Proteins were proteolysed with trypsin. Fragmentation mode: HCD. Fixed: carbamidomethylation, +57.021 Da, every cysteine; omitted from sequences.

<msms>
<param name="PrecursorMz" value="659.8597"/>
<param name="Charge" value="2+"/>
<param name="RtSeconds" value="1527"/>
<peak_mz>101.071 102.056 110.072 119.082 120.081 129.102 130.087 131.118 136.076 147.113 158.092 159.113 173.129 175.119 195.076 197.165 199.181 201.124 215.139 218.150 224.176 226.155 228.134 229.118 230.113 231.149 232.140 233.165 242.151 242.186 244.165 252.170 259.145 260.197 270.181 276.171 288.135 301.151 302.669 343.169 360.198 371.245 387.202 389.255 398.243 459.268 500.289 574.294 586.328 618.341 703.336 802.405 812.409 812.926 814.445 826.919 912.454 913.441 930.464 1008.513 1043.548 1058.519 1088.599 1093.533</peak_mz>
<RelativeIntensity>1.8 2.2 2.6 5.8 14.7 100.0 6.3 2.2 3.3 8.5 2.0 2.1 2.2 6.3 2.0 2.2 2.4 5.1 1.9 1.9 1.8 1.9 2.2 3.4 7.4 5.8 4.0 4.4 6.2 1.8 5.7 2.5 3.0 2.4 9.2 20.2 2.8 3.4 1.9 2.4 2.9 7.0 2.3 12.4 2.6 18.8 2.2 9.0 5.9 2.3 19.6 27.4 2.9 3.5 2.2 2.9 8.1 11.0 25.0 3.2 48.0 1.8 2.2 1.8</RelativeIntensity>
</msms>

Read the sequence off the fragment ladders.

At charge 2+, a precursor m/z of 659.8597 gives a neutral mass of 1317.705 Da.

y ions, from the C-terminus, starting at water plus a proton (19.018):
y1 175.119: +156.101 = R
y2 232.140: +57.021 = G
y3 360.198: +128.058 = Q
y4 459.268: +99.070 = V
y5 574.294: +115.026 = D
y6 703.336: +129.042 = E
y7 802.405: +99.069 = V
y8 930.464: +128.059 = Q
y9 1043.548: +113.084 = L/I
From the final y ion to the full peptide (MH+): 275.16 = possibly F + K (order not shown)

Beginning at a proton (1.007), read the b ions from the N-terminus:
b2 276.171: +275.164 = possibly F + K (order not shown)
b3 389.255: +113.084 = L/I

Reading, N- to C-terminus: [275.164]LQVEDVQGR (unresolved stretches are given as masses). L = Leu or Ile.

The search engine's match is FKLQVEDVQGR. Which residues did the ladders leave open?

- FK: calculated 275.163, observed 275.164
Total: 1317.704 Da calculated, 1317.705 Da from the precursor.

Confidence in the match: confident
Assigned peaks: 101.071: Imm-Q; 102.056: Imm-E; 120.081: Imm-F; 158.092: y1-NH3; 175.119: y1; 201.124: int(VE-CO); 228.134: int(QV); 229.118: int(VE); 232.140: y2; 242.151: int(LQ); 242.186: int(KL); 259.145: b2-NH3; 276.171: b2; 343.169: y3-NH3; 360.198: y3; 371.245: b3-H2O; 389.255: b3; 459.268: y4; 500.289: b4-NH3; 574.294: y5; 586.328: y10 2+; 703.336: y6; 802.405: y7; 912.454: y8-H2O; 913.441: y8-NH3; 930.464: y8; 1043.548: y9